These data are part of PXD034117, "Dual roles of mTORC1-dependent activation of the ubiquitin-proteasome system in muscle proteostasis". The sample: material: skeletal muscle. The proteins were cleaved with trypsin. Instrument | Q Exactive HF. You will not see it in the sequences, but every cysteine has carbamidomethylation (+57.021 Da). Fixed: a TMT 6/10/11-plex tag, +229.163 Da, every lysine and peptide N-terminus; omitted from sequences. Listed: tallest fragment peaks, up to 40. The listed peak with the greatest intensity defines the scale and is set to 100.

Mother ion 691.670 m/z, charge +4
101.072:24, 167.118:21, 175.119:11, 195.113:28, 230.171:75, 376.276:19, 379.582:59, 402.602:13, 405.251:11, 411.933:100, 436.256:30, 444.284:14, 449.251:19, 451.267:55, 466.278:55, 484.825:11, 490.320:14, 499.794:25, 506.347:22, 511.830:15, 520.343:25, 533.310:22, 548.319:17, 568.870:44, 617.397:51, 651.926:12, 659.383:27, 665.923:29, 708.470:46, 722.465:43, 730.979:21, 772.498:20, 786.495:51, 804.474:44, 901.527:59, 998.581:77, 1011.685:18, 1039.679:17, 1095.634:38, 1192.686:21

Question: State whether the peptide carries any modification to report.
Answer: The answer is no.

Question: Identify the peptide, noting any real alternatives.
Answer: RKPQAPPPLQPPPPPLQPPPR
Chance of being right: 99%

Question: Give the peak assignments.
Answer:
b7(3+): 411.933
y9: 998.581
whole tag: 230.171
b6(3+): 379.582
y8: 901.527
y4: 466.278
y8(2+): 451.267
b10(2+): 786.495
b7(2+): 617.397
b6(2+): 568.870
y7: 804.474
b9(2+): 722.465
y10: 1095.634
int(PPLQ): 436.256
b8(2+): 665.923
int(PP): 195.113
y9(2+): 499.794
b5(2+): 520.343
immonium Q: 101.072
int(PPPLQ): 533.310
y11: 1192.686
int(PP-CO): 167.118
y4-NH3: 449.251
a5: 1011.685
y10(2+): 548.319
b5: 1039.679
b5-NH3(2+): 511.830
b8(3+): 444.284
b4(2+): 484.825
int(PPPL): 405.251
y1: 175.119

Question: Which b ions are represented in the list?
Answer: b4, b5, b6, b7, b8, b9 and b10.

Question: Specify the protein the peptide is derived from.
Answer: Junctional sarcoplasmic reticulum protein 1 (Jsrp1, Q3MI48), residues 95 to 115.